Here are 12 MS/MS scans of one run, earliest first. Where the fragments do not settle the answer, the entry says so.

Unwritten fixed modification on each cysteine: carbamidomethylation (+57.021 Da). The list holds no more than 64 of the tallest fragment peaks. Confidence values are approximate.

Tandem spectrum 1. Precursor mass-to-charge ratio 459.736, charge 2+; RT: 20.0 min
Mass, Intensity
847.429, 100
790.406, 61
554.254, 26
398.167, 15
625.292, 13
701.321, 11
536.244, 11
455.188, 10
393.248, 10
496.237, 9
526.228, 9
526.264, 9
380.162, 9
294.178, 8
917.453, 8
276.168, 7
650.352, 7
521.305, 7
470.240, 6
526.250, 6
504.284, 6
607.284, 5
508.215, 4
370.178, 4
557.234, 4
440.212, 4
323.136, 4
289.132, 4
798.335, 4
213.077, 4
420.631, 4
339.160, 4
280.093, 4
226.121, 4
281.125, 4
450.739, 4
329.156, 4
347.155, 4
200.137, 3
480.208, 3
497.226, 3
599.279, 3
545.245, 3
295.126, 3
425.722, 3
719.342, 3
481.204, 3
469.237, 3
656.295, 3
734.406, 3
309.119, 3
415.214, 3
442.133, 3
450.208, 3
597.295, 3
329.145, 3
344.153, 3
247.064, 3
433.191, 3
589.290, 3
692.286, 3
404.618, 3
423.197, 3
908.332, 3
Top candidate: AGGT(-18.01)EQVFK
Conf.: 85%
Other possibilities: something else, 15%
Modifications: dehydration on T4
Assigned peaks:
* 294.18 = y2
* 393.25 = y3
* 521.31 = y4
* 650.35 = y5
* 790.41 = y7
* 847.43 = y8
* 398.17 = b5
* 526.23 = b6
* 625.29 = b7
* 276.17 = y2-H2O
* 504.28 = y4-NH3
* 415.21 = y8-H2O²⁺
* 508.22 = b6-H2O
* 607.28 = b7-H2O
* 597.30 = a7
* 440.21 = int T(-18.01)EQV

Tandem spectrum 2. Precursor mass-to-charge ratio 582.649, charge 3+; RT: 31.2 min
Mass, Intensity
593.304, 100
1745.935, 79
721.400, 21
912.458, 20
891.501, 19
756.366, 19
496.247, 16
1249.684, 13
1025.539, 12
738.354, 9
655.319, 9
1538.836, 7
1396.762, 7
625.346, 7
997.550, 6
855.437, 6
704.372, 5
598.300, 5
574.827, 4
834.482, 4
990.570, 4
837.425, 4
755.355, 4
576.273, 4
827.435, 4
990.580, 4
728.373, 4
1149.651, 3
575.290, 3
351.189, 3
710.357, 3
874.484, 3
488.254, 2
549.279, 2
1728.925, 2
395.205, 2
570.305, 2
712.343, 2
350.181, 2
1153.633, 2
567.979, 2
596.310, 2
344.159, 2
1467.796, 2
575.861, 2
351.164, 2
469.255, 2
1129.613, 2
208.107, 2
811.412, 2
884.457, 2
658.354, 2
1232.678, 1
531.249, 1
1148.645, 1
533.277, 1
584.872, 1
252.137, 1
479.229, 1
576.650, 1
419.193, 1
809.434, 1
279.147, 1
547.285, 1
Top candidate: no peptide assigned

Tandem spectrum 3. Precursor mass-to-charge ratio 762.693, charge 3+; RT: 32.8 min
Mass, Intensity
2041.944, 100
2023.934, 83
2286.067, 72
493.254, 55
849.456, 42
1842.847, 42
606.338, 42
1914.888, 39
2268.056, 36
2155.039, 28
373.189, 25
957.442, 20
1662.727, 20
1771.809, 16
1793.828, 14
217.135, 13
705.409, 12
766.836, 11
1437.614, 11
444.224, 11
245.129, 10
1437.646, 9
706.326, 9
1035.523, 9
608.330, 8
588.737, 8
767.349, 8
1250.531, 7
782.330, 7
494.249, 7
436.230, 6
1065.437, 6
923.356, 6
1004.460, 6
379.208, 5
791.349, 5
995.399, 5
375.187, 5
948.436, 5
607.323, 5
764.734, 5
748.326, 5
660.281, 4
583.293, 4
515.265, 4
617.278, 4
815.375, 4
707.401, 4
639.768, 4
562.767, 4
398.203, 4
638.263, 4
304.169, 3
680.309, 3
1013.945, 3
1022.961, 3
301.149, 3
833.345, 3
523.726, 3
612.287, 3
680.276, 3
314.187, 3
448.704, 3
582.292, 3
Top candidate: MLQAAN(+0.98)HQGGNQGEGSVLGGFGR
Conf.: 85%
Other possibilities: MLQAANHQGGN(+0.98)QGEGSVLGGFGR, 5%
Same sequence; the site is what is uncertain.
Modifications: deamidation on N6
Assigned peaks for the first candidate:
* 379.21 = y3
* 436.23 = y4
* 493.25 = y5
* 606.34 = y6
* 705.41 = y7
* 849.46 = y9
* 1035.52 = y11
* 582.29 = y12²⁺
* 1771.81 = y18
* 1842.85 = y19
* 957.44 = y20²⁺
* 2041.94 = y21
* 2155.04 = y22
* 245.13 = b2
* 373.19 = b3
* 444.22 = b4
* 515.27 = b5
* 767.35 = b7
* 1437.61 = b14
* 791.35 = b16²⁺
* 1793.83 = b18
* 948.44 = y20-H2O²⁺
* 2023.93 = y21-H2O
* 612.29 = b6-H2O
* 617.28 = b12-H2O²⁺
* 782.33 = b16-H2O²⁺
* 1662.73 = b17-H2O
* 217.14 = a2
* 2286.07 = prec

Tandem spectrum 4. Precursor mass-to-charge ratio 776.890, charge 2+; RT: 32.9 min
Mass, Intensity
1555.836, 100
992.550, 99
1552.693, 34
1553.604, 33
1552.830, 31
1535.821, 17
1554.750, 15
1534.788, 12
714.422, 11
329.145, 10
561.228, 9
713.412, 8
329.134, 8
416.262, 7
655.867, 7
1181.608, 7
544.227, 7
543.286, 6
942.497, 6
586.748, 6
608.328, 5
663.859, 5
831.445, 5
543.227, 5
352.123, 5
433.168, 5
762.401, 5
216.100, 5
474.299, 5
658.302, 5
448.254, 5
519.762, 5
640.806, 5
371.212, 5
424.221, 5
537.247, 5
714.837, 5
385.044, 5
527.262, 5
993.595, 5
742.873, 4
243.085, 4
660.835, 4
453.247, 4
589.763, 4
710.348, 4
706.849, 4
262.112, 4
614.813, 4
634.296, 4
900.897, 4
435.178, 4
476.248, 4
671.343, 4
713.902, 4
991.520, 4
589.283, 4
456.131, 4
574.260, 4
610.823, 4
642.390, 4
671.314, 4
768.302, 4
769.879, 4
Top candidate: AEMTQPPGPLN(+0.98)GLAR
Conf.: 50%
Other possibilities: something else, 50%
Assigned peaks:
* 416.26 = y4
* 371.21 = y7²⁺
* 448.25 = y9²⁺
* 992.55 = y10
* 433.17 = b4
* 561.23 = b5
* 543.23 = b5-H2O

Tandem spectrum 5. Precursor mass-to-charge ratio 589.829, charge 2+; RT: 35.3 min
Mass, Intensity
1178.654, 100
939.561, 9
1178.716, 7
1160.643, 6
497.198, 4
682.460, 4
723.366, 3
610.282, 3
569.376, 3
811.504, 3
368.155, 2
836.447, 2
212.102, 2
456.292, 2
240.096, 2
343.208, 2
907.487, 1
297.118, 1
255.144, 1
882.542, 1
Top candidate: QE(-18.01)GAELLLAPR
Conf.: 90%
Other possibilities: none found
Modifications: dehydration on E2
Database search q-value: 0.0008
Assigned peaks:
* 343.21 = y3
* 456.29 = y4
* 569.38 = y5
* 682.46 = y6
* 811.50 = y7
* 882.54 = y8
* 939.56 = y9
* 240.10 = b2
* 297.12 = b3
* 368.16 = b4
* 497.20 = b5
* 610.28 = b6
* 723.37 = b7
* 836.45 = b8
* 907.49 = b9
* 255.14 = y2-NH3
* 212.10 = a2
* 1178.65 = prec

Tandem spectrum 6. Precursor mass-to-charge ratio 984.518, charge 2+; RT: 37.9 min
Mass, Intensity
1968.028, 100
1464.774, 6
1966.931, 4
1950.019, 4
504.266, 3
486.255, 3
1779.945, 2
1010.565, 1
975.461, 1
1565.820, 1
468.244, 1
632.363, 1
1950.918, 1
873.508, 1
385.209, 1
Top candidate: TSTLTPDEIHQLGLDTVK
Conf.: 90%
Other possibilities: none found
Modifications: none
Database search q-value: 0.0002
Assigned peaks:
* 632.36 = y6
* 873.51 = y8
* 1010.57 = y9
* 1464.77 = y13
* 1565.82 = y14
* 1779.95 = y16
* 504.27 = b5
* 385.21 = b4-H2O
* 486.26 = b5-H2O
* 1968.03 = prec

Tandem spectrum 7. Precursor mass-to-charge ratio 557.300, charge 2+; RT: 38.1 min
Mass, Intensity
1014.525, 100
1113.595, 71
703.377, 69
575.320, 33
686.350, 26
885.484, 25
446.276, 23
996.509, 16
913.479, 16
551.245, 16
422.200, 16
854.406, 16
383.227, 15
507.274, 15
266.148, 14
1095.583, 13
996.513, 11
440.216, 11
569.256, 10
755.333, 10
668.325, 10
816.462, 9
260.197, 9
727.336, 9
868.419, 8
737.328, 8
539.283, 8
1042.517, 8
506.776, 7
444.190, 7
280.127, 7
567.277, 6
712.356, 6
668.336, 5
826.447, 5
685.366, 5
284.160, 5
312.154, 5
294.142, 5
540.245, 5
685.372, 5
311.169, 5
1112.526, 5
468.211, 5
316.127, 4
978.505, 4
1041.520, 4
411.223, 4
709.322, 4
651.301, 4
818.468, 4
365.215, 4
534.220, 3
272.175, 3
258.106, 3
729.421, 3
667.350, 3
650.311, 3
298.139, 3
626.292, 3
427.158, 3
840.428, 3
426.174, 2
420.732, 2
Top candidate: VES(-18.01)IQEWLK
Conf.: 85%
Other possibilities: something else, 15%
Modifications: dehydration on S3
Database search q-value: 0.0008
Assigned peaks:
* 260.20 = y2
* 446.28 = y3
* 575.32 = y4
* 703.38 = y5
* 816.46 = y6
* 885.48 = y7
* 1014.53 = y8
* 298.14 = b3
* 411.22 = b4
* 539.28 = b5
* 668.33 = b6
* 854.41 = b7
* 685.37 = y5-H2O
* 686.35 = y5-NH3
* 996.51 = y8-H2O
* 280.13 = b3-H2O
* 650.31 = b6-H2O
* 651.30 = b6-NH3
* 383.23 = a4
* 1113.60 = prec
* 258.11 = int QE
* 311.17 = int S(-18.01)IQ
* 312.15 = int ES(-18.01)I
* 316.13 = int EW
* 426.17 = int QEW-H2O
* 440.22 = int ES(-18.01)IQ
* 444.19 = int QEW

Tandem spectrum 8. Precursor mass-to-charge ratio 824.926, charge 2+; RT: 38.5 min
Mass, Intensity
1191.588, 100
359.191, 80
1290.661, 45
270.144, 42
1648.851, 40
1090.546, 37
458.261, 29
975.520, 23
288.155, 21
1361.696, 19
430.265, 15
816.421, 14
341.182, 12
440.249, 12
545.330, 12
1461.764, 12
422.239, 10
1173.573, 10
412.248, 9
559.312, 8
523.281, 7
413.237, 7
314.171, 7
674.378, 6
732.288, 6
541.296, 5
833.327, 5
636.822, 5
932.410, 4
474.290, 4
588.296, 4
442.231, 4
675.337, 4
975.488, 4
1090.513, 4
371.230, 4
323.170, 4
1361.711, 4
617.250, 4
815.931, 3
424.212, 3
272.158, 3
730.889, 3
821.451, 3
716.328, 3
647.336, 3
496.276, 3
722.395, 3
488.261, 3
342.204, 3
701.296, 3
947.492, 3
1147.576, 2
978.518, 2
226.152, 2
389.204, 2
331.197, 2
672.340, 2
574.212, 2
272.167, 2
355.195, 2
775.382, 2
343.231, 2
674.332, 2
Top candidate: STVAVTDAT(-18.01)FEADVLK
Conf.: 90%
Other possibilities: none found
Modifications: dehydration on T9
Assigned peaks:
* 474.29 = y4
* 545.33 = y5
* 674.38 = y6
* 821.45 = y7
* 975.52 = y9
* 488.26 = y9²⁺
* 1090.55 = y10
* 1191.59 = y11
* 1290.66 = y12
* 1361.70 = y13
* 730.89 = y14²⁺
* 288.16 = b3
* 359.19 = b4
* 458.26 = b5
* 559.31 = b6
* 674.33 = b7
* 975.49 = b10
* 1173.57 = y11-H2O
* 636.82 = y12-H2O²⁺
* 672.34 = y13-H2O²⁺
* 270.14 = b3-H2O
* 341.18 = b4-H2O
* 440.25 = b5-H2O
* 541.30 = b6-H2O
* 331.20 = a4
* 430.27 = a5
* 815.93 = prec-H2O²⁺
* 816.42 = prec-NH3²⁺
* 1648.85 = prec
* 272.16 = int TVA
* 371.23 = int TVAV

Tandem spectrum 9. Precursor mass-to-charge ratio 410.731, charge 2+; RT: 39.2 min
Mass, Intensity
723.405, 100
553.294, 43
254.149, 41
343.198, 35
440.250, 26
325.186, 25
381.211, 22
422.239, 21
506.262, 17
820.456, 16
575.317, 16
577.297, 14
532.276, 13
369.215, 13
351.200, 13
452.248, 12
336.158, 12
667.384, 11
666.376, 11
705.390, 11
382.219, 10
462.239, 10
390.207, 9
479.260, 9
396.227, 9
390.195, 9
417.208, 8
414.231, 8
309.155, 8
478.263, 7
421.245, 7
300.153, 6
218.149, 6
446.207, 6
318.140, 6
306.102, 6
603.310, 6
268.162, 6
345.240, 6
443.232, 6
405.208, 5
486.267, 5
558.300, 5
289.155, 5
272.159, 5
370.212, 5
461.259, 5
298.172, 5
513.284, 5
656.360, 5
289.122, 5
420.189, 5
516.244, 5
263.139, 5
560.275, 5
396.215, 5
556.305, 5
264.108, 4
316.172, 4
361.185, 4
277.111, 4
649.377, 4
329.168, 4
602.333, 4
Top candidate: PGLTAYAK
Conf.: 99%
Other possibilities: none found
Modifications: none
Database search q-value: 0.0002
Assigned peaks:
* 218.15 = y2
* 381.21 = y3
* 452.25 = y4
* 553.29 = y5
* 666.38 = y6
* 723.41 = y7
* 268.16 = b3
* 369.22 = b4
* 440.25 = b5
* 603.31 = b6
* 705.39 = y7-H2O
* 351.20 = b4-H2O
* 422.24 = b5-H2O
* 575.32 = a6
* 820.46 = prec
* 254.15 = int GLT-H2O
* 272.16 = int GLT
* 343.20 = int GLTA

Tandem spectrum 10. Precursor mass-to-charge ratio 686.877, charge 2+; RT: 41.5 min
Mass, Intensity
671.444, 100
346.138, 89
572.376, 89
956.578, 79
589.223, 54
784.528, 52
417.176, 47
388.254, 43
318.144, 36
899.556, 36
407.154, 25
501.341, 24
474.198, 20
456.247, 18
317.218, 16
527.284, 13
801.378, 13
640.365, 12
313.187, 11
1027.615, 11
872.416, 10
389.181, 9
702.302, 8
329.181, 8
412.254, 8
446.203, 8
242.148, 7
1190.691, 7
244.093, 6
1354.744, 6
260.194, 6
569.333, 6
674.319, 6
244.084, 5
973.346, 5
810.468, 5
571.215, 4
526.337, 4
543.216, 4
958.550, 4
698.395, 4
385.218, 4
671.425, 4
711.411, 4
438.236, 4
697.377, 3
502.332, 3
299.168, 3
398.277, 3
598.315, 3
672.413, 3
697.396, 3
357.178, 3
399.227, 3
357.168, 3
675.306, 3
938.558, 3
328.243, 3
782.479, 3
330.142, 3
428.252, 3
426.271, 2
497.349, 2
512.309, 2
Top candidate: (-18.01)-EAYAGDIVALAGLK
Conf.: 75%
Other possibilities: something else, 25%
Assigned peaks:
* 260.19 = y2
* 317.22 = y3
* 388.25 = y4
* 501.34 = y5
* 572.38 = y6
* 671.44 = y7
* 784.53 = y8
* 899.56 = y9
* 956.58 = y10
* 1027.62 = y11
* 346.14 = b3
* 417.18 = b4
* 474.20 = b5
* 589.22 = b6
* 702.30 = b7
* 801.38 = b8
* 872.42 = b9
* 938.56 = y10-H2O
* 571.22 = b6-H2O
* 318.14 = a3
* 389.18 = a4
* 446.20 = a5
* 674.32 = a7
* 242.15 = int LAG
* 244.09 = int AGD
* 313.19 = int ALAG
* 357.18 = int AGDI
* 407.15 = int YAGD

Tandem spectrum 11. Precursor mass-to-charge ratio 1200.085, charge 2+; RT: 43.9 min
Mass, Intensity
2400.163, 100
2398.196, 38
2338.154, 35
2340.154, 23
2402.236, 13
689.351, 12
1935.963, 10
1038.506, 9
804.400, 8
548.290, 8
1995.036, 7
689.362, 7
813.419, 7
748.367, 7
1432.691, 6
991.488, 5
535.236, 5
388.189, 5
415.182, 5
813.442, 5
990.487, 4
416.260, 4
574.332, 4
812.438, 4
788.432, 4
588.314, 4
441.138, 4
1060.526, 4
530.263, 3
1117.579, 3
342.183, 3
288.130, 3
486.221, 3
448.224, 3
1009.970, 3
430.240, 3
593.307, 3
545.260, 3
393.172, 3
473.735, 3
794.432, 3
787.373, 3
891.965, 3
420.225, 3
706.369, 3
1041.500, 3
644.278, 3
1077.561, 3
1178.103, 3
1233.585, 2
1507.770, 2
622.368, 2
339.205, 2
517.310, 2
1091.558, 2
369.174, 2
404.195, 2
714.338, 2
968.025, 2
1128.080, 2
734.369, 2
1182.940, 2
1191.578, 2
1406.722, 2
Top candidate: NGLVYWAYAEEIDSVN(+0.98)GTAVAR
Conf.: 90%
Other possibilities: none found
Modifications: deamidation on N16
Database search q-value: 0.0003
Assigned peaks:
* 416.26 = y4
* 517.31 = y5
* 574.33 = y6
* 689.36 = y7
* 788.43 = y8
* 990.49 = y10
* 1432.69 = y14
* 804.40 = b7
* 1038.51 = b9
* 530.26 = b5-NH3
* 787.37 = b7-NH3
* 1191.58 = prec-NH3²⁺
* 991.49 = y10 iso1

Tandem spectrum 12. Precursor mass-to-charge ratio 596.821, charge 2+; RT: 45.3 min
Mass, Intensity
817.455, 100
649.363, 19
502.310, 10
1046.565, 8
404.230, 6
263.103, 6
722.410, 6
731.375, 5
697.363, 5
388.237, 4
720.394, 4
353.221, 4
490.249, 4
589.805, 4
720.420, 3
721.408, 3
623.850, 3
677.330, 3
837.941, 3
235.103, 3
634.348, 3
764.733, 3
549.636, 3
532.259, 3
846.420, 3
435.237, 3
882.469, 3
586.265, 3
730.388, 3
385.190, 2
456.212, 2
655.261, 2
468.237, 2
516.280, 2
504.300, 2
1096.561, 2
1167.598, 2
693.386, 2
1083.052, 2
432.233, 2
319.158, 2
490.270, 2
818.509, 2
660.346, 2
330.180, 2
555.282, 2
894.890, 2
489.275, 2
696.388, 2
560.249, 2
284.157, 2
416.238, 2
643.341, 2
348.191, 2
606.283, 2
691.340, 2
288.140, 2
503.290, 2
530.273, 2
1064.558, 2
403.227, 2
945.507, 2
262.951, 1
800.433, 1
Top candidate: FDLPAFVLDR
Conf.: 99%
Other possibilities: none found
Modifications: none
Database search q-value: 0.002
Assigned peaks:
* 403.23 = y3
* 649.36 = y5
* 720.39 = y6
* 817.46 = y7
* 263.10 = b2
* 691.34 = b6
* 800.43 = y7-NH3
* 235.10 = a2
* 348.19 = a3
* 643.34 = int PAFVLD

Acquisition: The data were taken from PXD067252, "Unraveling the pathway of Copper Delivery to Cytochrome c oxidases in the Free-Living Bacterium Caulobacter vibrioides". Sampled organism(s): Caulobacter vibrioides NA1000. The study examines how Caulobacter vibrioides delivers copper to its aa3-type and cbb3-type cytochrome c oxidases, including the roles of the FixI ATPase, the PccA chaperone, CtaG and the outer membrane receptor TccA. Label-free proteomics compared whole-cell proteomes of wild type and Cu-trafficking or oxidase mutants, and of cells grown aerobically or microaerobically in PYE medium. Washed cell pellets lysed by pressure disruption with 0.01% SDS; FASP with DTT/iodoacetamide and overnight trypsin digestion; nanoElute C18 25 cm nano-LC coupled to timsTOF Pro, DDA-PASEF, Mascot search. The sample: strain: NA1000; material: whole cells. The digest was prepared with trypsin. What were the spectra measured on? timsTOF Pro.